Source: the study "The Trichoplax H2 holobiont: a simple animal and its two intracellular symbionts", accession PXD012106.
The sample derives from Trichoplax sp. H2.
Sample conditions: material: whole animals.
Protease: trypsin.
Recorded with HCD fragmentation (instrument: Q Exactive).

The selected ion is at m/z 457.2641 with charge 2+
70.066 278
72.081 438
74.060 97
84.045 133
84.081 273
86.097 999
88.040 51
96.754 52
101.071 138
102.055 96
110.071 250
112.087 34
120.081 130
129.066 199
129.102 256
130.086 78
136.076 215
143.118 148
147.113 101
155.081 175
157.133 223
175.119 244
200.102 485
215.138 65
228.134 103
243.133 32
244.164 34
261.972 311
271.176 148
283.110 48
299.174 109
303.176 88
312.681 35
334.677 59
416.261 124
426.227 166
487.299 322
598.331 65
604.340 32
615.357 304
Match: AGAVQALQR
Conf.: 99%
Chemical formula: C38H68N14O12 | Calculated monoisotopic mass: 912.5141 Da | Mass error: -0.5 ppm | Explained intensity: 55% | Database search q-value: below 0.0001 | Observed mass: 912.514 Da | Residues whose order the peaks leave open: A1-G2
Labelled peaks:
- 175.119: y1
- 303.176: y2
- 416.261: y3
- 487.299: y4
- 615.357: y5
- 129.066: b2
- 200.102: b3
- 299.174: b4
- 598.331: y5-NH3
- 101.071: a2
- 271.176: a4
- 228.134: int(VQ)
- 72.081: imm(V)
- 84.045: imm(Q-NH3)
- 86.097: imm(L/I)
- 112.087: imm(R-NH3)